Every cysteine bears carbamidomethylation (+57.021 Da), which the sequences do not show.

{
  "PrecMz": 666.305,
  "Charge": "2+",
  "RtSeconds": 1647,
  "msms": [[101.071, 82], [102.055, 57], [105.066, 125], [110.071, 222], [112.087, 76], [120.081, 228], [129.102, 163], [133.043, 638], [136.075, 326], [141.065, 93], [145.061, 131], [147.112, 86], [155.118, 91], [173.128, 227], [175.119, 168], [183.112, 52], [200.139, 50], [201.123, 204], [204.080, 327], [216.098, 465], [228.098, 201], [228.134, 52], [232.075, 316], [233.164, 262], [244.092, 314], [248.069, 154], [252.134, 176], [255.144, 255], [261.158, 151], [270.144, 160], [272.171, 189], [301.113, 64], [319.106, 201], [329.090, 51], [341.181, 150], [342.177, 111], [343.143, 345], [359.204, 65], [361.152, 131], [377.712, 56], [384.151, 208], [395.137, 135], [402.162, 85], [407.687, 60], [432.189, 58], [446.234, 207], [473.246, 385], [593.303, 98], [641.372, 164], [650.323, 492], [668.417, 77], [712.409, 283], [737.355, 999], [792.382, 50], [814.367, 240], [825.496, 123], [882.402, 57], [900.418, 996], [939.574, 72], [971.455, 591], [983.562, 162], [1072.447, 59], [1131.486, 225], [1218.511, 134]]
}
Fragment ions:
175.12,y1
272.17,y2
359.20,y3
446.23,y4
593.30,y5
650.32,y6
737.36,y7
900.42,y8
971.46,y9
1131.49,y10
1218.51,y11
201.12,b2
361.15,b3
432.19,b4
255.14,y2-17
342.18,y3-17
882.40,y8-18
183.11,b2-18
343.14,b3-18
173.13,a2
145.06,internal SG
204.08,internal CA-28
232.08,internal CA
248.07,internal SC
319.11,internal SCA
395.14,internal CAY
112.09,R-17 immonium
120.08,F immonium
133.04,C(cam) immonium
136.08,Y immonium
Best hit: LSCAYSGFSSPR
Match confidence: almost certain, 99%
PTMs: only the fixed ones | Theoretical neutral mass: 1330.5976 Da | Backbone bonds with an ion: 11 of 11 | Protein match: Junctional adhesion molecule A (F11R, Q9Y624) | Location: 48-59 | Protein's organism: Homo sapiens | Precursor neutral mass: 1330.595 Da | Stretches of unproven order: none

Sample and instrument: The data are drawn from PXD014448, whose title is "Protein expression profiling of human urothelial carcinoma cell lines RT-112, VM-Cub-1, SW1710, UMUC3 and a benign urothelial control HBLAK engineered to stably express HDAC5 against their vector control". Sample from Homo sapiens. Conditions of this sample: strain: VM-CUB-1; material: cultured cells; genotype: empty vector control; health: urothelial carcinoma; medium: DMEM GlutaMAX with 10% fetal calf serum. The peptides come from proteins digested with trypsin. The instrument in this experiment was Q Exactive; ions were fragmented by HCD.